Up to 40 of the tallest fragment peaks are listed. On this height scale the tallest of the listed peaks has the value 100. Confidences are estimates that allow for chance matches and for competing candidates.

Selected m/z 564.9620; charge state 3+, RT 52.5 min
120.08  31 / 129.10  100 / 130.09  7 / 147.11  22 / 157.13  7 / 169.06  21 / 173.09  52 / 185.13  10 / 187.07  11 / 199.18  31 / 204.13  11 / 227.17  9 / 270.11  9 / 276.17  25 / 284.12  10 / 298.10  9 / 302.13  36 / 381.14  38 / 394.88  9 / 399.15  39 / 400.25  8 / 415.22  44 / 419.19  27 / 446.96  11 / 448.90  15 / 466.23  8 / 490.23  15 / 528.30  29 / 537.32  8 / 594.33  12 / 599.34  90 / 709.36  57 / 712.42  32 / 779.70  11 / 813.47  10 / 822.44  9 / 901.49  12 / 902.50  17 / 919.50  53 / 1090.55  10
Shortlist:
1. (+57.02)-VFDALGNPIDGHGPVK [medium]
2. VFD(+57.02)ALGNPIDGHGPVK [very low]
Marked peaks (best match): 120.08 [imm(F)] | 129.10 [a1] | 130.09 [y1-NH3] | 147.11 [y1] | 157.13 [internal AL-CO] | 185.13 [internal AL] | 187.07 [internal DA] | 276.17 [a2] | 400.25 [y4] | 419.19 [b3] | 490.23 [b4] | 537.32 [y5] | 594.33 [y6] | 709.36 [y7] | 822.44 [y8] | 901.49 [y9-H2O] | 919.50 [y9] | 1090.55 [y11]

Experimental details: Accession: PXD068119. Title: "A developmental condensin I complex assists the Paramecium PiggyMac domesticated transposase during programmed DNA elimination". In terms of species, the sample is from Paramecium tetraurelia. Digested with trypsin. MS instrument: timsTOF Pro 2.